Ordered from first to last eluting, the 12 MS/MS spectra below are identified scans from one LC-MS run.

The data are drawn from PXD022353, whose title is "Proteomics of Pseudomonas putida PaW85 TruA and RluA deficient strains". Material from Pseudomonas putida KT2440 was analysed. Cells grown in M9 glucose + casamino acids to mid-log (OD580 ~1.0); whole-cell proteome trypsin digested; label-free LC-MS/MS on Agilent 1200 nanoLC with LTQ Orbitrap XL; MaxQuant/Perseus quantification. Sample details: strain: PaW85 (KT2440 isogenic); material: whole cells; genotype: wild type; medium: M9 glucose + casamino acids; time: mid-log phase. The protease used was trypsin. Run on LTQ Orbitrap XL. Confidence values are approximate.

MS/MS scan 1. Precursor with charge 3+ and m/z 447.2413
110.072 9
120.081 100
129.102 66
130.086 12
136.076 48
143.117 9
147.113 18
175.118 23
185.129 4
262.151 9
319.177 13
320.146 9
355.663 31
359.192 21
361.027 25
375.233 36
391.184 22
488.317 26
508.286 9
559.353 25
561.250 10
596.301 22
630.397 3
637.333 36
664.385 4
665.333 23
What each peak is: y1+ +R = 175.118, y2+ +S = 262.151, y3+ +L = 375.233, y4+ +L = 488.317, y5+ +A = 559.353, y6+ +A = 630.397, b5++ = 320.146, b6++ +A = 355.663, b7++ +A = 391.184, imm H = 110.072
ID: DHRTEAAALLSR [99%]
Formula: C55H94N20O19
Mass error: +1.2 ppm
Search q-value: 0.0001
Protein match: Sulfonate ABC transporter, periplasmic sulfonate-binding protein (PP_3636, Q88GT2)
Taxon: Pseudomonas putida

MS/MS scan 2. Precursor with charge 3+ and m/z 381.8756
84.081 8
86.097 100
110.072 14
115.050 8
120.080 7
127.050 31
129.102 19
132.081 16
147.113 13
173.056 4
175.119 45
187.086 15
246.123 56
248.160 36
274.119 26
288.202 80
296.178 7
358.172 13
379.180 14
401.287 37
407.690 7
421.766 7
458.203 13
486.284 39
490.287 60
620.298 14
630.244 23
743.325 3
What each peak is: y1+ +R = 175.119, y2+ +L = 288.202, y3+ +L = 401.287, y7++ = 421.766, y8++ +E = 486.284, b2+ +GD = 173.056, b4+ +ER = 458.203, b6+ +GD = 630.244, b7+ +L = 743.325, imm L/I = 86.097
ID: GDERGDLLLR [99%]
Formula: C47H82N16O17
Mass error: +0.5 ppm
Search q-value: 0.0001
Protein match: Dyp-type peroxidase family protein (PP_3248, Q88HV5)
Taxon: Pseudomonas putida

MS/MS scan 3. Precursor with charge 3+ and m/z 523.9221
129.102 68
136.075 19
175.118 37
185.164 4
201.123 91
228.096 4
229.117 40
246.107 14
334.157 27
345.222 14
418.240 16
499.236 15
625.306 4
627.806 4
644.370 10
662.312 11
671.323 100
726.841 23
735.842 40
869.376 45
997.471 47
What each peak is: y1+ +R = 175.118, y4+ +TWY = 625.306, y6+ +DE = 869.376, y7+ +K = 997.471, y7++ = 499.236, y10++ +GTV = 627.806, y11++ +S = 671.323, y12++ +E = 735.842, b2+ +VE = 229.117, y11-H2O++ = 662.312, y12-H2O++ = 726.841, a2+ = 201.123, internal SGT-H2O = 228.096, internal SGT = 246.107, imm Y = 136.075
ID: VESGTVKDETWYR [99%]
Formula: C69H104N18O24
Mass error: -1.7 ppm
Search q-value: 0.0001
Protein match: Cell division protein (PP_5090, Q88CU0)
Taxon: Pseudomonas putida

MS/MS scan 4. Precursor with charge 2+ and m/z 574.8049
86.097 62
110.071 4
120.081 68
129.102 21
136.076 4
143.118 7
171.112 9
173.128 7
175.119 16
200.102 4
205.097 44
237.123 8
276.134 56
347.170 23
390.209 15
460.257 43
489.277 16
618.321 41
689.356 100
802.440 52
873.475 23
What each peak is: y1+ +R = 175.119, y4+ +TGG = 390.209, y5+ +V = 489.277, y6+ +E = 618.321, y7+ +A = 689.356, y8+ +L = 802.440, y9+ +A = 873.475, b2+ +FG = 205.097, b3+ +A = 276.134, b4+ +A = 347.170, b5+ +L = 460.257, internal GAA = 200.102, imm L/I = 86.097, imm F = 120.081
ID: FGAALAEVTGGR [99%]
Formula: C50H81N15O16
Mass error: -2.9 ppm
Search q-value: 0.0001
Protein match: tRNA threonylcarbamoyladenosine biosynthesis protein TsaE (tsaE, Q88DC9)
Taxon: Pseudomonas putida

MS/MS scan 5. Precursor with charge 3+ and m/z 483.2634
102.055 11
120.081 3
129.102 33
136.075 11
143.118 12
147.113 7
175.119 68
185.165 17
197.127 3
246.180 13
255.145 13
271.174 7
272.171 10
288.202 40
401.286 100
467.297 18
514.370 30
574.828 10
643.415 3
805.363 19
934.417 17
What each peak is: y1+ +R = 175.119, y2+ +L = 288.202, y3+ +I = 401.286, y4+ +I = 514.370, y5+ +E = 643.415, b7+ = 805.363, b8+ +E = 934.417, y2-NH3+ = 271.174, imm E = 102.055, imm F = 120.081
ID: KFLEDGDEIILR [90%]
Formula: C65H106N16O21
Mass error: -2.4 ppm
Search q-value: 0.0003
Protein match: fumarylacetoacetase (hmgB, Q88E48)
Taxon: Pseudomonas putida

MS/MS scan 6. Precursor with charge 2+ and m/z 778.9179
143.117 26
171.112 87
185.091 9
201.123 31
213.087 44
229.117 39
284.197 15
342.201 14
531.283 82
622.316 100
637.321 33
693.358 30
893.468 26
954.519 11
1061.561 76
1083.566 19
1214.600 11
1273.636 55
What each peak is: y6+ = 622.316, y7+ +A = 693.358, y9+ +SL = 893.468, y11+ +PA = 1061.561, y11++ = 531.283, y13+ +PD = 1273.636, y13++ = 637.321, b2+ +AV = 171.112, b3+ +L = 284.197, a2+ = 143.117, internal PD-CO = 185.091, internal SL = 201.123, internal PD = 213.087
ID: AVLPDPASLAPGYTGK [90%]
Formula: C71H113N17O22
Mass error: -2.2 ppm
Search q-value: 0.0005
Protein match: Saccharopine dehydrogenase (PP_2928, Q88IS1)
Taxon: Pseudomonas putida

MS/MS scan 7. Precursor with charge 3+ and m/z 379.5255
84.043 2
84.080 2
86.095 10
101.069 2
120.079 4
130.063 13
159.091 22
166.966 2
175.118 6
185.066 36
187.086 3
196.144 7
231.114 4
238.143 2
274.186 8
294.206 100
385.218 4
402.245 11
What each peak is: y1+ +R = 175.118, y2+ +V = 274.186, y3+ +Q = 402.245, y3-NH3+ = 385.218, a1+ = 101.069, imm Q-NH3 = 84.043, imm F = 120.079, imm W = 159.091
ID: QFWSWQVR [90%]
Formula: C55H73N15O12
Mass error: -1.4 ppm
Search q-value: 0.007
Protein match: Probable malate:quinone oxidoreductase 2 (mqo2, Q88NF9)
Taxon: Pseudomonas putida

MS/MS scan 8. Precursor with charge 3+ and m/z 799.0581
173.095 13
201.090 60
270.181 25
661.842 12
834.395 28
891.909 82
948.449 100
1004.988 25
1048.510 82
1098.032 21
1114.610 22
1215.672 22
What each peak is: y11++ = 661.842, y14++ +ETD = 834.395, y15++ +D = 891.909, y16++ +I = 948.449, y17++ +L = 1004.988, y18++ +S = 1048.510, y19++ +V = 1098.032, b2+ +AE = 201.090, a2+ = 173.095
ID: AEVSLIDETDTAERESEVFVR [90%]
Formula: C101H163N27O40
Mass error: -1.1 ppm
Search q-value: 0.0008
Protein match: Lon protease (lon-II, Q88KI8)
Taxon: Pseudomonas putida

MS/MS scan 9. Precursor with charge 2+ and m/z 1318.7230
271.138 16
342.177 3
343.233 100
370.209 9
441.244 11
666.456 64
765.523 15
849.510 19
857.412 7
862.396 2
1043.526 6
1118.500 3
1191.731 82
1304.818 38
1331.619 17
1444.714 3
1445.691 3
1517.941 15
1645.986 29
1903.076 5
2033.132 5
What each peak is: y3+ +PVK = 343.233, y6+ +PLI = 666.456, y7+ +V = 765.523, y11+ = 1191.731, y12+ +L = 1304.818, y14+ +NV = 1517.941, y16+ +GA = 1645.986, y18+ +EQ = 1903.076, b4+ = 271.138, b5+ +V = 370.209, b6+ +A = 441.244, b9+ +YEE = 862.396, b12+ +QGA = 1118.500, b14+ +NV = 1331.619, b15+ +L = 1444.714, internal GANV = 342.177
ID: GAAAVAYEEQGANVLPLTDVPLIPVK with an M+1 precursor [90%]
Formula: C120H195N29O37

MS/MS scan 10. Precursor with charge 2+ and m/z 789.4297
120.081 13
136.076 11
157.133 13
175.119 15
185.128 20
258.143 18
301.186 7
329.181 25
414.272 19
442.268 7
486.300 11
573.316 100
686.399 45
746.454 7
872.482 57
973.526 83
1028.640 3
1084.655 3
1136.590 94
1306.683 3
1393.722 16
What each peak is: y1+ +R = 175.119, y5+ = 573.316, y6+ +L = 686.399, y7+ +W = 872.482, y8+ +T = 973.526, y9+ +Y = 1136.590, y11+ +GL = 1306.683, y12+ +S = 1393.722, b2+ +LA = 185.128, b4+ +SG = 329.181, b5+ +L = 442.268, a2+ = 157.133, a4+ = 301.186, a5+ = 414.272, internal SGL = 258.143, imm Y = 136.076
ID: LASGLYTWLPMGLR [99%]
Formula: C74H116N18O18S
Mass error: +0.8 ppm
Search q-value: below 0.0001
Protein match: Proline--tRNA ligase (proS, Q88NK2)
Taxon: Pseudomonas putida

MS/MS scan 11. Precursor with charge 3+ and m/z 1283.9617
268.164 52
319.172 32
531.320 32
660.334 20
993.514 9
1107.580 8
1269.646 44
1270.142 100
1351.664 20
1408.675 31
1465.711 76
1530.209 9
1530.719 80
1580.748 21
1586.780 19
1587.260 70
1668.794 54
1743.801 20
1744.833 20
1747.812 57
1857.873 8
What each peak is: y3+ +SGR = 319.172, y5+ +LV = 531.320, y10+ = 1107.580, y13+ +TQE = 1465.711, y14+ +D = 1580.748, y15+ +Y = 1743.801, y22++ = 1269.646, y26++ = 1530.209, y27++ +L = 1586.780, b3-H2O+ = 268.164, b7-H2O+ = 660.334, y22++ 13C = 1270.142
ID: ATLAGTYLEDNYPDVEIKLYDTQENAYLDLVSGR [90%]
Formula: C171H261N41O60
Mass error: +0.0 ppm
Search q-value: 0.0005
Protein match: L-arginine ABC transporter-periplasmic binding subunit (artJ, Q88R52)
Taxon: Pseudomonas putida

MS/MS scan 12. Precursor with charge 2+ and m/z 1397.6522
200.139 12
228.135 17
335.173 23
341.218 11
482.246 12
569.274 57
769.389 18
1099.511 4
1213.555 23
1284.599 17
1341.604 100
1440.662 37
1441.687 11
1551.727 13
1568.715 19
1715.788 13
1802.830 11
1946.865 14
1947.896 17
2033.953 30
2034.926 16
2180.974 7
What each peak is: y3+ +GMK = 335.173, y4+ +F = 482.246, y5+ +S = 569.274, y7+ +SI = 769.389, y10+ +SNE = 1099.511, y11+ +N = 1213.555, y12+ +A = 1284.599, y13+ +G = 1341.604, y14+ +V = 1440.662, y15+ +Q = 1568.715, y16+ +F = 1715.788, y17+ +S = 1802.830, y19+ +GS = 1946.865, y20+ +S = 2033.953, y21+ +F = 2180.974, b2+ +NL = 228.135, b3+ +L = 341.218, y15-NH3+ = 1551.727, a2+ = 200.139
ID: NLLDGTFSGSSFQVGANSNESISFGMK [99%]
Formula: C120H184N32O43S
Mass error: -0.6 ppm
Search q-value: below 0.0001
Protein match: Flagellin (fliC, Q88ES5)
Taxon: Pseudomonas putida